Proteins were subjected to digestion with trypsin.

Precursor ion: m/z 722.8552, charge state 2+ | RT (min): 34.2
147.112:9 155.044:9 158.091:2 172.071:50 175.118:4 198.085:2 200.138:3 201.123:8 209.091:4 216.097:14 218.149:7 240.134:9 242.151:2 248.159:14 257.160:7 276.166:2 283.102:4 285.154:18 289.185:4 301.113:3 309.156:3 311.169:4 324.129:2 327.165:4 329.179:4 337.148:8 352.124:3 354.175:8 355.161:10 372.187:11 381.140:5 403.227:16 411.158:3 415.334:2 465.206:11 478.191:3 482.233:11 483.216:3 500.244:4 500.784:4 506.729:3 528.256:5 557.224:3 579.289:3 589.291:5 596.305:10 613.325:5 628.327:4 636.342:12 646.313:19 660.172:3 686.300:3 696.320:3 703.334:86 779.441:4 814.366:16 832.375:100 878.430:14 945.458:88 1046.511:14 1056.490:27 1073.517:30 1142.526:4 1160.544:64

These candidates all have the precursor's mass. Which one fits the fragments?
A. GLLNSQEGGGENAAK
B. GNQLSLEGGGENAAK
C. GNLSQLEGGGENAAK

Choice C, GNLSQLEGGGENAAK.

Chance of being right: 0.99
Fragment assignments: 832.375 -> y9+; 945.458 -> y10+; 703.334 -> y8+; 1160.544 -> y12+; 172.071 -> b2+; 1073.517 -> y11+; 1056.490 -> y11-NH3+; 646.313 -> y7+; 285.154 -> b3+; 814.366 -> y9-H2O+; 403.227 -> y4+; 216.097 -> internal SQ; 372.187 -> b4+; 482.233 -> b5-H2O+; 355.161 -> b4-NH3+; 596.305 -> b6-NH3+; 147.112 -> y1+; 155.044 -> b2-NH3+; 354.175 -> b4-H2O+; 201.123 -> y2-NH3+; 257.160 -> a3+; 218.149 -> y2+; 528.256 -> y11-H2O++; 613.325 -> b6+; 589.291 -> y6+; 500.244 -> b5+; 329.179 -> internal LSQ; 289.185 -> y3+; 311.169 -> internal LSQ-H2O; 283.102 -> internal GEN-H2O; 483.216 -> b5-NH3+; 686.300 -> y8-NH3+; 200.138 -> y2-H2O+; 301.113 -> internal GEN; 242.151 -> internal QL; 198.085 -> internal SQ-H2O